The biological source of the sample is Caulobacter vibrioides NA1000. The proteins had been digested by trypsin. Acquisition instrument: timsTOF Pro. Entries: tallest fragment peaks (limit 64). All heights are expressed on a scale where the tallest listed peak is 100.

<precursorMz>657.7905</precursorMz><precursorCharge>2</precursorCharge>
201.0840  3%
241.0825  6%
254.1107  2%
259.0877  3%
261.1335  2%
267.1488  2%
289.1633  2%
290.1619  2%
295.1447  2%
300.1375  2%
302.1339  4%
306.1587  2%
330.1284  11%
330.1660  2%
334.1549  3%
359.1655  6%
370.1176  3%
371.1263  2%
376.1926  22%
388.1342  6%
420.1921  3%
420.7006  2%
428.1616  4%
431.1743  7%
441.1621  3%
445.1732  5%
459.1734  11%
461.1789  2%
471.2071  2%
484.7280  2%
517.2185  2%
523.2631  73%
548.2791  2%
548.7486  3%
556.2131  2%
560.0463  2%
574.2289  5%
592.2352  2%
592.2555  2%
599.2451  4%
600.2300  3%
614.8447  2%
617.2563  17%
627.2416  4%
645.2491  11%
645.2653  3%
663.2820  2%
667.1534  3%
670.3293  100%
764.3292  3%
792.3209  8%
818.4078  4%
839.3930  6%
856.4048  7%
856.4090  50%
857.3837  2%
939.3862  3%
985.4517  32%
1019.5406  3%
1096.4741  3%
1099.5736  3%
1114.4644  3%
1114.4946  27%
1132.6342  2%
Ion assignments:
mz,ion
289.16,y2
376.19,y3
523.26,y4
670.33,y5
856.41,y6
985.45,y7
1114.49,y8
201.08,b2
330.13,b3
459.17,b4
645.25,b5
792.32,b6
939.39,b7
359.17,y3-NH3
839.39,y6-NH3
420.19,y6-NH3^2
1096.47,y8-H2O
548.75,y8-H2O^2
441.16,b4-H2O
627.24,b5-H2O
302.13,a3
431.17,a4
617.26,a5
764.33,a6
267.15,internal-FF-CO
295.14,internal-FF
306.16,internal-WF-CO
334.15,internal-WF
388.13,internal-EEE
445.17,internal-EEW
592.24,internal-EEWF
Shortlist:
1. AEEEWFFSNR - very strong
Molecular formula: C60H79N15O19 | Precursor error: -0.9 ppm | Intensity explained: 83% | Backbone bonds with an ion: 7 of 9 | Organism: Caulobacter vibrioides | Precursor neutral mass: 1313.566 Da